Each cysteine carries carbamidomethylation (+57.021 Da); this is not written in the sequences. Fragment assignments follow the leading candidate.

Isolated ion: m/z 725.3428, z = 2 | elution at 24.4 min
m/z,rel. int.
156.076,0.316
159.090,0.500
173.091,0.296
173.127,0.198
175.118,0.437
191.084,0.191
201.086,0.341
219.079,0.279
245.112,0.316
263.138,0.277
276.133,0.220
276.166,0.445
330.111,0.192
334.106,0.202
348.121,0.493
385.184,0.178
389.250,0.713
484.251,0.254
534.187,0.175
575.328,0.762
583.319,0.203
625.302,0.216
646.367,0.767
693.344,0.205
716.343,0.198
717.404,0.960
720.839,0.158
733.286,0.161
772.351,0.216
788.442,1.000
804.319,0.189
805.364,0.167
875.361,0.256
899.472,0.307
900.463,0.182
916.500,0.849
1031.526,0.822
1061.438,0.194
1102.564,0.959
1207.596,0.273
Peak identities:
159.090 immonium W
173.091 a2+
175.118 y1+
191.084 int. M[Oxidation]A-CO
201.086 b2+
219.079 int. M[Oxidation]A
276.166 y2+
330.111 b3-H2O+
334.106 int. M[Oxidation]AD
348.121 b3+
389.250 y3+
534.187 b5+
575.328 y4+
625.302 y11++
646.367 y5+
693.344 precursor-CH4SO++
716.343 precursor-H2O++
717.404 y6+
733.286 b7+
788.442 y7+
804.319 b8+
875.361 b9+
899.472 y8-NH3+
916.500 y8+
1031.526 y9+
1061.438 b10+
1102.564 y10+
Peptide call: AEM[Oxidation]ADQAAAWLTR [99%]
Modifications: oxidation on M3 | Chemical formula: C61H96N18O21S | Calculated mass: 1448.6718 Da | Share of listed intensity explained: 80% | Cleavages seen: 11 of 12 | From protein: Complement C4-B (C4B, P0C0L5) | Protein's organism: Homo sapiens | Neutral mass: 1448.671 Da | Order not fixed by the main ion series: A1-E2

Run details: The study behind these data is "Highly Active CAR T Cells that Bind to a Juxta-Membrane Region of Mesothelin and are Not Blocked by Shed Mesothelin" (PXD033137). Sampled organism(s): Homo sapiens. Sample conditions: material: ascites; extract: anti-MSLN affinity-purified shed MSLN, trypsin digest; fraction: fraction 4. The proteins had been digested by trypsin. Which instrument? Orbitrap Fusion.